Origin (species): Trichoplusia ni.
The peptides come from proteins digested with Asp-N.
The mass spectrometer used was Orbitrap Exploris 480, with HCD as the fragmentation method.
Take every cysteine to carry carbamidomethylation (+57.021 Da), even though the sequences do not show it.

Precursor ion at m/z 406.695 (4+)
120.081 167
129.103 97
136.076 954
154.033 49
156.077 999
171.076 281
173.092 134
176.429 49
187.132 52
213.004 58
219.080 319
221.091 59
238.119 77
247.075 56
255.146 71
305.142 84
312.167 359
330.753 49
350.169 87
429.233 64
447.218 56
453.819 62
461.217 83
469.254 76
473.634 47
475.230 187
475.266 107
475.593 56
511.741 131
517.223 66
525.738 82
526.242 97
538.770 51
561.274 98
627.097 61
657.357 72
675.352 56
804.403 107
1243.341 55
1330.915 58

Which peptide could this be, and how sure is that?
DMFRKNEEVYGVH - 99%

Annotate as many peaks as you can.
[(120.081, "imm. F"), (136.076, "imm. Y"), (156.077, "y1"), (219.080, "a2"), (221.091, "YG internal"), (238.119, "y4++"), (247.075, "b2"), (255.146, "y2"), (312.167, "y3"), (461.217, "b7++"), (475.230, "y4"), (517.223, "b8-NH3++"), (525.738, "b8++"), (526.242, "b8++ isotope")]